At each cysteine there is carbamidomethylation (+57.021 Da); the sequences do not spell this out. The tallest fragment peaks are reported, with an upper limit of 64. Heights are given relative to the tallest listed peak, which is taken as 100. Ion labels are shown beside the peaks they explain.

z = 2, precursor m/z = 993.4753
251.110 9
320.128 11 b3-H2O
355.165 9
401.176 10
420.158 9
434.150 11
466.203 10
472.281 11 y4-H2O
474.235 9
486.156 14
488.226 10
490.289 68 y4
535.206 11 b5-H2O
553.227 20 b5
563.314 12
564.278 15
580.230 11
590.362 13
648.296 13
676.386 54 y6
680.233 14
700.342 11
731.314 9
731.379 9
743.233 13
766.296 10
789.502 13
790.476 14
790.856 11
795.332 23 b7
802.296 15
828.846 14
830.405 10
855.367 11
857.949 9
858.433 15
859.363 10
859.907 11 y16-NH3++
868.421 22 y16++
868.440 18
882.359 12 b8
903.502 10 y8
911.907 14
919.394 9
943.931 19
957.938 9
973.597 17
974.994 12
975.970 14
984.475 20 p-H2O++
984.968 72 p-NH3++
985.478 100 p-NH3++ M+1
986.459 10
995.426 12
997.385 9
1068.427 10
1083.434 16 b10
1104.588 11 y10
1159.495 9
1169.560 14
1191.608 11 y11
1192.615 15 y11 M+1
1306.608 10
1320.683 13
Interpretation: SYSQSNQSNSNLSVTELK, 0.90
Modifications: none
Molecular formula: C81H132N24O34
Intensity explained: 48%

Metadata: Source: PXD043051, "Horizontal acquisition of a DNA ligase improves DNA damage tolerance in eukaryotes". The origin of the sample is Adineta vaga. Digestion was done with trypsin. The instrument used was timsTOF Pro.